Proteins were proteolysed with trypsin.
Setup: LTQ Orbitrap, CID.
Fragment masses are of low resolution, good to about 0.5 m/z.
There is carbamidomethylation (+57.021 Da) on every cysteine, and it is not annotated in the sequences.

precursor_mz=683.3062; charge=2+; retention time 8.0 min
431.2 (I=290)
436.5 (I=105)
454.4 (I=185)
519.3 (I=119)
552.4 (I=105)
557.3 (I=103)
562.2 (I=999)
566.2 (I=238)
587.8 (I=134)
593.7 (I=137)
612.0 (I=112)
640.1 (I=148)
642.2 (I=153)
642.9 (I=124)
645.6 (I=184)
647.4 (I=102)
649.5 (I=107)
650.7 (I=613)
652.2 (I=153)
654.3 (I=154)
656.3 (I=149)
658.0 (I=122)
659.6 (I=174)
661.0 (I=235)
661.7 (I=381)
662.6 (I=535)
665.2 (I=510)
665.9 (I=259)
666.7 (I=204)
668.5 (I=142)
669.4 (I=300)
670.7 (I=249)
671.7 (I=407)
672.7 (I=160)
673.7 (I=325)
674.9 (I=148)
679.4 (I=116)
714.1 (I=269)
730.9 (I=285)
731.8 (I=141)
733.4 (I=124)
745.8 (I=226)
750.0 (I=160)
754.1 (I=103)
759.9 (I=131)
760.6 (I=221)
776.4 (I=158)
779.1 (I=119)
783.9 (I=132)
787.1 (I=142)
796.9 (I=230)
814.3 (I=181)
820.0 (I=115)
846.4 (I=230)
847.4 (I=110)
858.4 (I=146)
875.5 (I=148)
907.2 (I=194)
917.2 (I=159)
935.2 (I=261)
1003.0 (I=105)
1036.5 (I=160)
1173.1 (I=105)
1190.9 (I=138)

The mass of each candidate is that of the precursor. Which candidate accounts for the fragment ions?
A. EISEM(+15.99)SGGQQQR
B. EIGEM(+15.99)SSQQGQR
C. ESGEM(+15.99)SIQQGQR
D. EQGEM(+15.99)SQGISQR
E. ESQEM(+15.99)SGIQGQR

A.

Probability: 0.98
Fragment assignments: 562.2 [y10(2+)] | 431.2 [y3] | 935.2 [b9] | 907.2 [y8] | 454.4 [y8(2+)] | 1036.5 [y9] | 917.2 [b9-18]